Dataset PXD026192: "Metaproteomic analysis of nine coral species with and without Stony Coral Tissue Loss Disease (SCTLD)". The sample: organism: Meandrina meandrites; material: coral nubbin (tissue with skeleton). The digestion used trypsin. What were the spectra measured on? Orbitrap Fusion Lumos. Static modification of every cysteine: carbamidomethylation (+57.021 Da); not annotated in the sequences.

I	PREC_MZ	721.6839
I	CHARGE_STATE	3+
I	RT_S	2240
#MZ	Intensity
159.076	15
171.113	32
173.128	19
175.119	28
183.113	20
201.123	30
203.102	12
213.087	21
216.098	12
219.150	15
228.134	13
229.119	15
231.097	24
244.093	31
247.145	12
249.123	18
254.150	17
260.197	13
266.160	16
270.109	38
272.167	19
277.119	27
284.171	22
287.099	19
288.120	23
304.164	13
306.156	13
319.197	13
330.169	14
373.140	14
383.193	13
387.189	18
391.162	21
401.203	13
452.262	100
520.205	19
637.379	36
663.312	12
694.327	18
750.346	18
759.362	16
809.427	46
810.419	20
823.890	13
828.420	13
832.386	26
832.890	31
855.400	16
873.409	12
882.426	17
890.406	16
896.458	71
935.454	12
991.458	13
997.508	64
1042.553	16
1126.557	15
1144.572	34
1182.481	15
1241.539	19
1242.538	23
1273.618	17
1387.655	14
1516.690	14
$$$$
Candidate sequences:
1) IGTEVFENEFTSGDGKPAHK | confident
Modified residues: none; Monoisotopic mass: 2162.0280 Da; Explained intensity: 72%; Bonds covered: 13 of 19; Observed mass: 2162.030 Da; Order not shown by the fragments: I1-G2, T3-E4, G13-D14, G15-K16, P17-A18, H19-K20
Fragment annotation: y2 +HK 284.17, y4 +PA 452.26, y6 +GK 637.38, y6(2+) 319.20, y8 +GD 809.43, y9 +S 896.46, y10 +T 997.51, y11 +F 1144.57, y12 +E 1273.62, y13 +N 1387.66, y13(2+) 694.33, y14 +E 1516.69, y15(2+) +F 832.39, b2 +IG 171.11, b4 +TE 401.20, y2-18 266.16, y11-18 1126.56, y14-17(2+) 750.35, b3-18 254.15, b4-18 383.19, b8-17 873.41, int(GT) 159.08, int(EV-28) 201.12, int(TE-28) 203.10, int(TE-18) 213.09, int(EN-28) 216.10, int(VF-28) 219.15, int(EV) 229.12, int(TE) 231.10, int(EN) 244.09, int(VF) 247.15, int(FT) 249.12, int(GTE-18) 270.11, int(FE) 277.12, int(GTE) 288.12, int(PAH) 306.16, int(GTEV) 387.19, int(FEN) 391.16, int(FENE) 520.21, y15(2+) isotope 832.89